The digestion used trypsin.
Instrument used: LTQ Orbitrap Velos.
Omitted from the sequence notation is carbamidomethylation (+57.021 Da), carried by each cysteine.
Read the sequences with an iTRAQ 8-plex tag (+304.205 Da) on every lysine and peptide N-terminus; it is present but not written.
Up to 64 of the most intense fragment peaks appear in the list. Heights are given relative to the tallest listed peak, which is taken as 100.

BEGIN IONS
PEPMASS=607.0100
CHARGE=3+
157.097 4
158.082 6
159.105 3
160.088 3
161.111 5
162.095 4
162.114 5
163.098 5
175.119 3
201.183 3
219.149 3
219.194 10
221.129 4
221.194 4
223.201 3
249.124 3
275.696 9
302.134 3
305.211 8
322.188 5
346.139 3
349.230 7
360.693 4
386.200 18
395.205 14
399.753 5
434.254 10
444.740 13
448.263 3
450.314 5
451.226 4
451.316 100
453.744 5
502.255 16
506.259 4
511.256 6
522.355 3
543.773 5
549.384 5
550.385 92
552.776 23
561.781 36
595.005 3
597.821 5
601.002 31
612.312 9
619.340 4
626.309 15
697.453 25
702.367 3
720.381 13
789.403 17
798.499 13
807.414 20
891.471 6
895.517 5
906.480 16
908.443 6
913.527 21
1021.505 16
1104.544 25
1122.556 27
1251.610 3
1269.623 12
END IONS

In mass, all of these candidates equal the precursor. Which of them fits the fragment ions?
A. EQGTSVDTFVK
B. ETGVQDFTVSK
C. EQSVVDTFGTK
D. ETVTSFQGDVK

Selected: A, EQGTSVDTFVK. The number of matched b and y ions is 15 for A, 2 for B, 2 for C and 5 for D.

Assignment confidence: very high, 99%
Ions assigned: y1 (451.316), y2 (550.385), p-H2O+++ (601.002), b8 (1122.556), b8-H2O (1104.544), y3 (697.453), y5 (913.527), b5 (807.414), b5-H2O (789.403), b7 (1021.505), b6 (906.480), y4 (798.499), b4 (720.381), b9 (1269.623), b1 (434.254), y2++ (275.696), tag ion (305.211), y3++ (349.230), y5-H2O (895.517), y4++ (399.753), internal TF-CO (221.129), b9-H2O (1251.610), internal SVD (302.134), b4-H2O (702.367), internal TF (249.124), y5-H2O++ (448.263)